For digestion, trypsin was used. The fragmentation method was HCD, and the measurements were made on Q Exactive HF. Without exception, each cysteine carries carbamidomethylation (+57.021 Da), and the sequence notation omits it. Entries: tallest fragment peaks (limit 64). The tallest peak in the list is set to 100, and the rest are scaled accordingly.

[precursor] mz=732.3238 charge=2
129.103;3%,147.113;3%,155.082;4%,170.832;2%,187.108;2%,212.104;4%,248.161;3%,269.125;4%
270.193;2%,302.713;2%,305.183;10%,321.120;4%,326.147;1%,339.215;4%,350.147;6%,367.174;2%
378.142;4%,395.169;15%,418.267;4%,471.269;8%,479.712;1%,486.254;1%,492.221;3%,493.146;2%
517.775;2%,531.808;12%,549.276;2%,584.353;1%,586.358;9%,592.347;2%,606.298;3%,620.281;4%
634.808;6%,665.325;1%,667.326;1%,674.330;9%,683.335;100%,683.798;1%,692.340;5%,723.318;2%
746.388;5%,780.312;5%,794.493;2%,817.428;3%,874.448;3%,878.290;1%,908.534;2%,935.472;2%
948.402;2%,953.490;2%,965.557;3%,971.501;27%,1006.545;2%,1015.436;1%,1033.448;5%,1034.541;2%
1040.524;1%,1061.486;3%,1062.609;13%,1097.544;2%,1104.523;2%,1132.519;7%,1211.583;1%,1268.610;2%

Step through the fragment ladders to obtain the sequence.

Precursor record: m/z 732.3238 | charge 2+ | neutral mass 1462.633 Da.

The y ions, taken from the C-terminus, build up from water plus a proton (19.018):
y1 147.113: +128.095 = K
y2 248.161: +101.048 = T
y3 305.183: +57.022 = G
y4 418.267: +113.084 = L/I
y6 586.358: +168.091 = perhaps A + P (order unknown)
y7 746.388: +160.030 = C(+57.02)
y8 817.428: +71.040 = A
y9 874.448: +57.020 = G
y10 971.501: +97.053 = P
The gap from the last y ion to the whole peptide (MH+) is 492.14, which corresponds to a gap (residues unknown)

From the N-terminus, the b series, with one proton (1.007) as its origin:
b2 155.082: +154.075 = perhaps G + P (order unknown)
b3 212.104: +57.022 = G
b4 269.125: +57.021 = G
b5 326.147: +57.022 = G
b6 493.146: +166.999 = S(+79.97)
b 878.290: +385.144 = a gap (residues unknown)

Sequence with mass gaps: [154.075]GGGS(ph)PGAC[168.091]LGTK. Read L as L or I.

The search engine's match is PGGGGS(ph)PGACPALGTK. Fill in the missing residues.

- PG: calculated 154.074, observed 154.075
- PA: calculated 168.090, observed 168.091
Peptide mass: 1462.628 Da (calculated).

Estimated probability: 0.99
Annotation: 129.10 -> y1-18; 147.11 -> y1; 155.08 -> b2; 212.10 -> b3; 248.16 -> y2; 269.13 -> b4; 305.18 -> y3; 326.15 -> b5; 395.17 -> b6-98; 418.27 -> y4; 486.25 -> y10^2+; 492.22 -> b7-98; 493.15 -> b6; 549.28 -> y12-98^2+; 586.36 -> y6; 606.30 -> y14-98^2+; 620.28 -> b9-98; 634.81 -> y15-98^2+; 683.34 -> p-98^2+; 683.80 -> y15^2+; 723.32 -> p-18^2+; 746.39 -> y7; 780.31 -> b10-98; 817.43 -> y8; 874.45 -> y9; 878.29 -> b10; 948.40 -> b12-98; 953.49 -> y10-18; 971.50 -> y10; 1040.52 -> y11-98; 1061.49 -> b13-98; 1097.54 -> y12-98; 1211.58 -> y14-98; 1268.61 -> y15-98